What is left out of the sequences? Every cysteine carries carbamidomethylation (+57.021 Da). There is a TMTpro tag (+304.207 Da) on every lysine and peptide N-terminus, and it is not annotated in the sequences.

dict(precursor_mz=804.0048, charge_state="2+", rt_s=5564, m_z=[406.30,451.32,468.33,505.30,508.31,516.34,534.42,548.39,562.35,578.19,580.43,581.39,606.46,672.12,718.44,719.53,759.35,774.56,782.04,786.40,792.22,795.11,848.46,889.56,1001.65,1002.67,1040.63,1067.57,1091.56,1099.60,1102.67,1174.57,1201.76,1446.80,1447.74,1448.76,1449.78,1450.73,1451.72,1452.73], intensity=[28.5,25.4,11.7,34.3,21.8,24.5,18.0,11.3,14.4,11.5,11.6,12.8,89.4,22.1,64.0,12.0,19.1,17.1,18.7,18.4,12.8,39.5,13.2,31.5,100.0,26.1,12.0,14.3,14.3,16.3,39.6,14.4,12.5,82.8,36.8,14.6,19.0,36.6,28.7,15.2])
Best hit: TVTPVSPLGK, 99%
Formula: C61[13C]14H129N13[15N]4O20
Precursor mass error: -0.0 ppm
Explained intensity: 51%
Neutral mass: 1605.995 Da
Stretches of unproven order: P4-S6, P7-L8
Fragment assignments:
| m/z | ion |
|---|---|
| 451.32 | y1 |
| 508.31 | y2 |
| 718.44 | y4 |
| 1001.65 | y7 |
| 1102.67 | y8 |
| 1201.76 | y9 |
| 406.30 | b1 |
| 505.30 | b2 |
| 606.46 | b3 |
| 889.56 | b6 |
| 1099.60 | b8 |
| 795.11 | parent-H2O^2 |
| 719.53 | y4 M+1 |
| 1002.67 | y7 M+1 |

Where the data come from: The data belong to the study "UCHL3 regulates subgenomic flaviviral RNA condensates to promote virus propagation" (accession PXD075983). This one is from Homo sapiens. Experimental condition: strain: HEK293; material: streptavidin pulldown of cell lysate; extract: biotinylated proteins (BASU proximity labelling, streptavidin enrichment); mixed conditions: ZIKV sfRNA-BoxB or control RNA motif, Zika virus or mock infection. The protein sample was treated with trypsin for digestion. Spectra were acquired by CID fragmentation; the instrument was Q Exactive HF. Fragments were measured at unit resolution, so match them within 0.5 m/z.